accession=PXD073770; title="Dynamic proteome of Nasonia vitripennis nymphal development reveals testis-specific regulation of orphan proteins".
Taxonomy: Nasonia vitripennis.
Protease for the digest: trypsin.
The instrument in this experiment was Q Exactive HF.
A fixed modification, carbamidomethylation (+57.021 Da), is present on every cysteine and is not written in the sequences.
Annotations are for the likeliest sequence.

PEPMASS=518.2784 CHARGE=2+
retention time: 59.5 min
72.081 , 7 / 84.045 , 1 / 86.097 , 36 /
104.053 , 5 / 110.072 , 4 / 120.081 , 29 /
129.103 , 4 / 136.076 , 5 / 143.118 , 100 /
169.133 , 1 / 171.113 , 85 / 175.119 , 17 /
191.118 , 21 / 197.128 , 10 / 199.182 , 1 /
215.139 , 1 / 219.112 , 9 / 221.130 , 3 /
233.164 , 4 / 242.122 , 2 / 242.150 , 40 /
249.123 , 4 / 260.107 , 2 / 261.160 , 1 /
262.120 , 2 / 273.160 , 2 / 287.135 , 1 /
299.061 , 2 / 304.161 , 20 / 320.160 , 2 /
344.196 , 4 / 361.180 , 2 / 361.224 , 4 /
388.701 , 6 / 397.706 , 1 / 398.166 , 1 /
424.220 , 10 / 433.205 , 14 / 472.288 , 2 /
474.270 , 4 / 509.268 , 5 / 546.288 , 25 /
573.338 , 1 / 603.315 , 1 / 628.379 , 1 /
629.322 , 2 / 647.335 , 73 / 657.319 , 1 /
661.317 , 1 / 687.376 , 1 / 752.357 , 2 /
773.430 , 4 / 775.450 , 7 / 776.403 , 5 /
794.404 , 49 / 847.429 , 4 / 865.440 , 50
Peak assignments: 84.05: E-H2O immonium, 86.10: L/I immonium, 120.08: F immonium, 143.12: a2, 171.11: b2, 175.12: y1, 191.12: int(AF-CO), 197.13: int(TL-H2O), 215.14: int(TL), 219.11: int(AF), 221.13: int(FT-CO), 242.15: b3, 249.12: int(FT), 287.14: y2-NH3, 304.16: y2, 320.16: int(AFT), 388.70: y6-H2O^2, 397.71: y6^2, 424.22: y7-H2O^2, 433.21: y3, 509.27: prec-H2O^2, 546.29: y4, 629.32: y5-H2O, 647.34: y5, 794.40: y6, 847.43: y7-H2O, 865.44: y7
ID: GLAFTLEER (confidence 0.99)
Formula: C46H74N12O15
Matched intensity: 88%
Cleavages seen: 7 of 8
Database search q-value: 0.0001
Precursor neutral mass: 1034.542 Da
Residues the ladder does not order: G1-L2
Another precursor seems to contribute: HSLVEADINVLGER (3+), giving 474.27: y4, 573.34: y5, 687.38: y6, 752.36: b7